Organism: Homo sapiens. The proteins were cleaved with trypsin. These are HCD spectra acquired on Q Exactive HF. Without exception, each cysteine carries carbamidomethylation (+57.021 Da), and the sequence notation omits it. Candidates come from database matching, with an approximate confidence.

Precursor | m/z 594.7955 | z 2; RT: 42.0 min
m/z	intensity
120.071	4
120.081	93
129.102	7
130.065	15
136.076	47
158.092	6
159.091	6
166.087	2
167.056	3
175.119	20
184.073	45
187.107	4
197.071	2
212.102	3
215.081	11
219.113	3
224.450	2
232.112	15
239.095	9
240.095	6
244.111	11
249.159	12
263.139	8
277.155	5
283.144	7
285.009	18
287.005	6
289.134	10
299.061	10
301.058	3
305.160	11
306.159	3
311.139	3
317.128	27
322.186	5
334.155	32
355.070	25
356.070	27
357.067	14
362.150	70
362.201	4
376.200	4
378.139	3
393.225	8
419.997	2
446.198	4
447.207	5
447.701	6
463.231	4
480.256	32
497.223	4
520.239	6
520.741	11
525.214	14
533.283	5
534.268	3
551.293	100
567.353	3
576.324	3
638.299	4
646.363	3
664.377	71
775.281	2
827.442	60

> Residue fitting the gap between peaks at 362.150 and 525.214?
The gap comes to 163.064. The residue that fits is tyrosine (Y), residue mass 163.063.

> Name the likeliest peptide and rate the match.
[Formyl]-WFYIASAFR
How sure: 0.90

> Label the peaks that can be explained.
immonium F 120.081; immonium Y 136.076; y1-NH3 158.092; immonium W 159.091; y1 175.119; b1 215.081; AF internal 219.113; YI-CO internal 249.159; YI internal 277.155; FY-CO internal 283.144; y2-NH3 305.160; FY internal 311.139; y2 322.186; a2 334.155; b2 362.150; y3-NH3 376.200; y3 393.225; y4-NH3 463.231; y4 480.256; a3 497.223; b3 525.214; y5-H2O 533.283; y5-NH3 534.268; y5 551.293; b4 638.299; y6-H2O 646.363; y6 664.377; y7 827.442